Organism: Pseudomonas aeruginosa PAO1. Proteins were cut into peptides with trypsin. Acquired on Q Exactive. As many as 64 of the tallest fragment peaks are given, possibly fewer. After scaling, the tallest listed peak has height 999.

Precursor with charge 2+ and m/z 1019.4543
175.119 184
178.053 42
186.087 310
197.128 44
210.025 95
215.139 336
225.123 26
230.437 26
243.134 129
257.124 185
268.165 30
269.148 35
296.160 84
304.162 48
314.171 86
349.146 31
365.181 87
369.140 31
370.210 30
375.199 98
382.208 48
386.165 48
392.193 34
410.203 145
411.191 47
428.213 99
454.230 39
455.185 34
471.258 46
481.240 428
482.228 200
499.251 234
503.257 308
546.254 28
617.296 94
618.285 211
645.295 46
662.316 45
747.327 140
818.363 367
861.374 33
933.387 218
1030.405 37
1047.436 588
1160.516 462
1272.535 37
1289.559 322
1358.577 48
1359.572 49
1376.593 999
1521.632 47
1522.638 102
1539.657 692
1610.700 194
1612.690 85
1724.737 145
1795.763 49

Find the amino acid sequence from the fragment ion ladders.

The precursor appears at m/z 1019.4543 with charge 2+; its neutral mass is 2036.894 Da.

The y-ion series, read from the C-terminus, with a start of 19.018 (water plus a proton):
y1 175.119: +156.101 = R
y2 304.162: +129.043 = E
y3 375.199: +71.037 = A
y4 503.257: +128.058 = Q
y5 618.285: +115.028 = D
y6 747.327: +129.042 = E
y7 818.363: +71.036 = A
y8 933.387: +115.024 = D
y9 1047.436: +114.049 = N
y10 1160.516: +113.080 = L/I
y11 1289.559: +129.043 = E
y12 1376.593: +87.034 = S
y13 1539.657: +163.064 = Y
y14 1610.700: +71.043 = A
y15 1724.737: +114.037 = N
y16 1795.763: +71.026 = A
Whole peptide (MH+) minus the last y ion: 242.14 = a gap that could be E + L/I, or K + N

Series: b; read from: N-terminus; start: a proton (1.007):
b2 243.134: +242.127 = a gap that could be E + L/I, or K + N
b3 314.171: +71.037 = A
b4 428.213: +114.042 = N
b5 499.251: +71.038 = A
b6 662.316: +163.065 = Y

Putting the steps together: [gap 242.127]ANAYSELNDAEDQAER. This is not a full sequence. I and L are not distinguished.

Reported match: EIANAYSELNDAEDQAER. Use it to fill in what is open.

242.127 Da is EI, whose residues add up to 242.127.
Peptide mass: 2036.892 Da (calculated).

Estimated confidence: 99%
Ions assigned:
m/z 175.119: y_1
m/z 186.087: int AN
m/z 215.139: a_2
m/z 225.123: b_2-18
m/z 243.134: b_2
m/z 257.124: int ANA
m/z 296.160: b_3-18
m/z 304.162: y_2
m/z 314.171: b_3
m/z 370.210: int IANA
m/z 375.199: y_3
m/z 410.203: b_4-18
m/z 411.191: b_4-17
m/z 428.213: b_4
m/z 471.258: a_5
m/z 481.240: b_5-18
m/z 482.228: b_5-17
m/z 499.251: b_5
m/z 503.257: y_4
m/z 618.285: y_5
m/z 662.316: b_6
m/z 747.327: y_6
m/z 818.363: y_7
m/z 933.387: y_8
m/z 1030.405: y_9-17
m/z 1047.436: y_9
m/z 1160.516: y_10
m/z 1272.535: y_11-17
m/z 1289.559: y_11
m/z 1358.577: y_12-18
m/z 1359.572: y_12-17
m/z 1376.593: y_12
m/z 1521.632: y_13-18
m/z 1522.638: y_13-17
m/z 1539.657: y_13
m/z 1610.700: y_14
m/z 1724.737: y_15
m/z 1795.763: y_16